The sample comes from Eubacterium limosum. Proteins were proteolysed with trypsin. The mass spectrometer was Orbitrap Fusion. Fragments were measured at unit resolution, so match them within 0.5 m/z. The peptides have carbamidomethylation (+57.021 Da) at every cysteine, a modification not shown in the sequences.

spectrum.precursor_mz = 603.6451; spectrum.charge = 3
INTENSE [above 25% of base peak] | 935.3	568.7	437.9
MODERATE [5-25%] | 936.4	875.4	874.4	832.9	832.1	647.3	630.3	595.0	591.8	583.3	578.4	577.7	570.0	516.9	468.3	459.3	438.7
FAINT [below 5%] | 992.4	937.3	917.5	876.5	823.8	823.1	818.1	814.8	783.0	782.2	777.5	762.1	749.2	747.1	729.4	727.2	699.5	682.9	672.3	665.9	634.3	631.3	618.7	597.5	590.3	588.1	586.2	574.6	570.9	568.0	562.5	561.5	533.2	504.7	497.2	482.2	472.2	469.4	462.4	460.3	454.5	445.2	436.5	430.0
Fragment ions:
* 445.2 = y4+
* 630.3 = y6+ +NA
* 777.5 = y7+ +F
* 874.4 = y8+ +P
* 437.9 = y8++
* 533.2 = b5+
* 634.3 = b6+ +T
* 935.3 = b9+ +DGE
* 468.3 = b9++
* 832.1 = b16++ or y16-H2O++
* 875.4 = y8+ 13C
* 936.4 = b9+ 13C
Candidates:
1. KGVTFTDGEPFNAQAVK | almost certain
Modifications: none
Chemical formula: C81H125N21O26
Calculated mass: 1807.9105 Da
Matched intensity: 50%
Cleavages seen: 6 of 16
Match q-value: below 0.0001
Order taken from the database: K1-F5, D7-E9, N12-A13, Q14-K17